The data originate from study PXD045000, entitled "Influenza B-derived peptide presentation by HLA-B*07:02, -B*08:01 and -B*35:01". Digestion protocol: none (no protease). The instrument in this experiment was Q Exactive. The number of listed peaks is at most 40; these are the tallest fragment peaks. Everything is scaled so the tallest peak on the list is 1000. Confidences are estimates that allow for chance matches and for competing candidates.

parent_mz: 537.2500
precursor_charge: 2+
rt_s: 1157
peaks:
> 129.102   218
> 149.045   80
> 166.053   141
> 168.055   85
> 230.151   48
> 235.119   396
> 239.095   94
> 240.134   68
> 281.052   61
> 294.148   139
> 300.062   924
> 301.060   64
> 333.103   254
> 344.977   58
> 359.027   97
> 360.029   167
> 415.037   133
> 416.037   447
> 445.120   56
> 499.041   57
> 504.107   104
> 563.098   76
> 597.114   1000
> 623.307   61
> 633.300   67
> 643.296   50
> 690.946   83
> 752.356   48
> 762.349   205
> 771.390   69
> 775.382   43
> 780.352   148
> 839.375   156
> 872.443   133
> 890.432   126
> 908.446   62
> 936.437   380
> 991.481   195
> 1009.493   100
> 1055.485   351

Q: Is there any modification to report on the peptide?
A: Yes. The peptide carries the following: oxidation on M9.

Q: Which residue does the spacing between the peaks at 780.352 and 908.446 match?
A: The residue matching the gap of 128.094 is lysine (K), residue mass 128.095.

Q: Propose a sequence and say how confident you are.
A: HPSESLEKM[Oxidation]
Confidence: near certain
Close rivals: none

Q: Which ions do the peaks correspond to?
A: b2 = 235.119 | y8 = 936.437 | b7-H2O = 762.349 | y7 = 839.375 | b7 = 780.352 | y1 = 166.053 | y2 = 294.148 | b8-H2O = 890.432 | b6-H2O = 633.300 | b8 = 908.446 | y5 = 623.307 | PSESLE internal = 643.296 | y6 = 752.356 | y2-CH4SO = 230.151 | y7-CH4SO = 775.382

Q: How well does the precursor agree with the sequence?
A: m/z (calc) = 537.2502; error = -0.4 ppm.

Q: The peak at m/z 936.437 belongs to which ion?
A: At m/z 936.437 the ion is y8, which denotes the last 8 residues (PSESLEKM), charge 1+.